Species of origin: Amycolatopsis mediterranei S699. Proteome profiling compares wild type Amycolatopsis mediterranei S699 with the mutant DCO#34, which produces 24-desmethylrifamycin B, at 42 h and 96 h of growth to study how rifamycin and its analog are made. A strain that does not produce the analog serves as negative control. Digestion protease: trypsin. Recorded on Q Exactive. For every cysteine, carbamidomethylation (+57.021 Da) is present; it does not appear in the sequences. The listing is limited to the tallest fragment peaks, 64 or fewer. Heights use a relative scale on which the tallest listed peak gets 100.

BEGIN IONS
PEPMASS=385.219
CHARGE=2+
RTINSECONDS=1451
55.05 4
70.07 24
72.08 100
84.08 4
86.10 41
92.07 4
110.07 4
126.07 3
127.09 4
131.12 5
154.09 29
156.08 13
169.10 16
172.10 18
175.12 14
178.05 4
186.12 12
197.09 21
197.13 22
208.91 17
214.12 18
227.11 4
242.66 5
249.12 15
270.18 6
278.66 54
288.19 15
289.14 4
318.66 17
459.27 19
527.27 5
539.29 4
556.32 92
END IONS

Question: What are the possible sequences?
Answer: VNPGNIR [highly likely]

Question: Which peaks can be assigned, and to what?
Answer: 72.08 -> imm. V, 556.32 -> y5+, 278.66 -> y5++, 86.10 -> imm. L/I, 70.07 -> imm. P, 197.09 -> b2-NH3+, 459.27 -> y4+, 214.12 -> b2+, 175.12 -> y1+, 186.12 -> a2+, 539.29 -> y5-NH3+